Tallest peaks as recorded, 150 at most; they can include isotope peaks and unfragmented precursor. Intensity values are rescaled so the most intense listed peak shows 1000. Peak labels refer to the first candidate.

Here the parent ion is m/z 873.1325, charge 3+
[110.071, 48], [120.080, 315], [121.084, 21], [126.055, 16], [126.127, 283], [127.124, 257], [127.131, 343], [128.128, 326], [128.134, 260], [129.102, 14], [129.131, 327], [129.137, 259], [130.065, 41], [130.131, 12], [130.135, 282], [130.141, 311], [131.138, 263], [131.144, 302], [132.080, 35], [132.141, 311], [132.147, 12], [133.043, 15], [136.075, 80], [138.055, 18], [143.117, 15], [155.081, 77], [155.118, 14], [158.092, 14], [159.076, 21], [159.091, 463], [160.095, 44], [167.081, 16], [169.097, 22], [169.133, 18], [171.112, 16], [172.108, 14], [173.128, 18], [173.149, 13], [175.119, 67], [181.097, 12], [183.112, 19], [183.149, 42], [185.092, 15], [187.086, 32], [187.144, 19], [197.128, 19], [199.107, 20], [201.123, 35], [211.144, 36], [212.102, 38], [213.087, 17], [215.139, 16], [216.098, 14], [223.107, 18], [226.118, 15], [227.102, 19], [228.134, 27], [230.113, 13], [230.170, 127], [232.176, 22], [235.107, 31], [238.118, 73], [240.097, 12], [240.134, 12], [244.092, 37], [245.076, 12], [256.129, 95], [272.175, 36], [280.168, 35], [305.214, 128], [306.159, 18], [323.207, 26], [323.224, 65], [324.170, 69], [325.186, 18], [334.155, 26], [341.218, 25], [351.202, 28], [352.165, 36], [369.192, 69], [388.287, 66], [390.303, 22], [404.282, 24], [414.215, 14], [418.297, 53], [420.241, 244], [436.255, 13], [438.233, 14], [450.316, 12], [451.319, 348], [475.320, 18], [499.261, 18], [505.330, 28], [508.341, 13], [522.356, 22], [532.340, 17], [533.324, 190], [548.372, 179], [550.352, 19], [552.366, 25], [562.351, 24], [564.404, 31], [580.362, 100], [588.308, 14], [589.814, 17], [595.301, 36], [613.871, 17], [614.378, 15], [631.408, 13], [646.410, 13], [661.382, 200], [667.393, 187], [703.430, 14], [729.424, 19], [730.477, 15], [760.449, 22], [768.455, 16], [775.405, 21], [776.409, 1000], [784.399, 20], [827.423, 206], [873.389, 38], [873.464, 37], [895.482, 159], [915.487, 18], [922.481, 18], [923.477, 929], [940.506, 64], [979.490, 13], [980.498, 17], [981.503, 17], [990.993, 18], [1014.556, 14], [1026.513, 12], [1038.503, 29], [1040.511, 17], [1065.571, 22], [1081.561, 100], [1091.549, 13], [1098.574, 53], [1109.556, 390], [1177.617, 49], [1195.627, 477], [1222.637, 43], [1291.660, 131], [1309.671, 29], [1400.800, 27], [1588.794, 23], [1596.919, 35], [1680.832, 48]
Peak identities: 120.080: Imm-F; 121.084: Imm-F iso1; 126.127: reporter ion; 127.124: reporter ion; 127.131: reporter ion; 128.128: reporter ion; 128.134: reporter ion; 129.131: reporter ion; 129.137: reporter ion; 130.131: reporter ion; 130.135: reporter ion; 130.141: reporter ion; 131.138: reporter ion; 131.144: reporter ion; 132.141: reporter ion; 132.147: reporter ion; 133.043: Imm-C(cam); 155.081: internal PG; 159.076: internal GT; 159.091: Imm-W; 160.095: Imm-W iso1; 173.128: internal IS-CO; 183.112: internal IS-H2O; 183.149: internal LP-CO; 187.144: internal TL-CO; 197.128: internal TL-H2O; 201.123: internal IS; 211.144: internal LP; 215.139: internal TL; 216.098: internal QD-CO; 238.118: internal PGT-H2O; 244.092: internal QD; 256.129: internal PGT; 305.214: tag ion; 306.159: internal FW-CO; 334.155: internal FW; 414.215: y4++; 420.241: b1; 451.319: y1; 505.330: a2; 533.324: b2; 562.351: y2-H2O; 580.362: y2; 661.382: b3; 667.393: y3; 776.409: b4; 827.423: y4; 895.482: a5; 923.477: b5; 940.506: y5; 1081.561: a6; 1091.549: b6-H2O; 1098.574: y7; 1109.556: b6; 1177.617: y8-H2O; 1195.627: y8; 1222.637: b7; 1291.660: b8-H2O; 1309.671: b8
Peptide: [TMTpro]-DIQDFWISLPGTLC[Carbamidomethyl]SEK[TMTpro] [99%]
Molecular formula: C106[13C]14H187N23[15N]4O35S | Theoretical neutral mass: 2616.3755 Da | Mass error: +0.1 ppm | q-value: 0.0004 | Source protein: Glypican-1 (Gpc1, Q9QZF2) | Organism: Mus musculus

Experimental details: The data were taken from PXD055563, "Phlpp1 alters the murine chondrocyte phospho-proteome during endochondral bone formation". Organism: Mus musculus. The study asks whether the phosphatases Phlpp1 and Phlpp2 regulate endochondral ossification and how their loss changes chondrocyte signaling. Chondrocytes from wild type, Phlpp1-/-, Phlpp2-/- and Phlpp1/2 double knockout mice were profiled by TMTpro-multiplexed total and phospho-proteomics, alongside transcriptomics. The sample: material: chondrocytes; extract: total protein (unenriched); fraction: 12. The peptides come from proteins digested with trypsin. The instrument used was Orbitrap Fusion Lumos.